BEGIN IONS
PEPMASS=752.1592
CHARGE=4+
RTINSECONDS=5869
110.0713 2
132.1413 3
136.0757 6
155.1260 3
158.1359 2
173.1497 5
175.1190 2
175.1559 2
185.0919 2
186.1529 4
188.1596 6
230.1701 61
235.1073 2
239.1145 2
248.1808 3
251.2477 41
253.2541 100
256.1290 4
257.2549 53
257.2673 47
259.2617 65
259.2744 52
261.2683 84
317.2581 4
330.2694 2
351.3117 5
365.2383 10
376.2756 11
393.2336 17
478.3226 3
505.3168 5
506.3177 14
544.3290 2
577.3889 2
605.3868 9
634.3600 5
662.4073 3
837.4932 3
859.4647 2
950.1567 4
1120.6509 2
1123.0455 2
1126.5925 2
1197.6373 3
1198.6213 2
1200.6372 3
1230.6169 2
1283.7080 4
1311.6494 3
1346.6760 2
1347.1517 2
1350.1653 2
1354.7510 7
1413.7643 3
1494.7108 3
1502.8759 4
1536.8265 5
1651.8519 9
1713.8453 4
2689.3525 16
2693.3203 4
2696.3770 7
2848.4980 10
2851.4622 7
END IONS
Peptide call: (+229.16)-YLVGGTK(+229.16)DEDDAYEK(+229.16)EEK(+229.16) 99%
Formula: C122[13C]16H217N25[15N]4O44 | Calculated mass: 3004.6052 Da | Mass error: +0.8 ppm | Intensity explained: 23% | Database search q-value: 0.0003 | Source protein: Nucleolin (MGAL_10B010794, A0A8B6CDF0) | Residues: 253-270 | Species: Mytilus galloprovincialis | Observed mass: 3004.608 Da | Residues the ladder does not order: G5-D8, E9-D10, E14-K15
Assignments:
* 230.1701 = whole tag
* 393.2336 = b1
* 506.3177 = b2
* 376.2756 = y1
* 365.2383 = a1
* 605.3868 = b3
* 1651.8519 = b11
* 1354.7510 = y7
* 136.0757 = immonium Y
* 505.3168 = y2
* 1536.8265 = b10
* 634.3600 = y3
* 1713.8453 = y10
* 1283.7080 = y6
* 478.3226 = a2
* 662.4073 = b4
* 1120.6509 = y5
* 577.3889 = a3

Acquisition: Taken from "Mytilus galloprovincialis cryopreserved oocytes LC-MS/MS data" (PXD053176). The material is from Mytilus galloprovincialis. Recorded for this sample: material: oocytes; multiplexed conditions: seawater control, DMSO 1.5 M, ethylene glycol 1.5 M, each cryoprotectant with flash freezing or monitored slow freezing; fraction: 4. Digested with trypsin. Acquisition was done on LTQ Orbitrap Elite.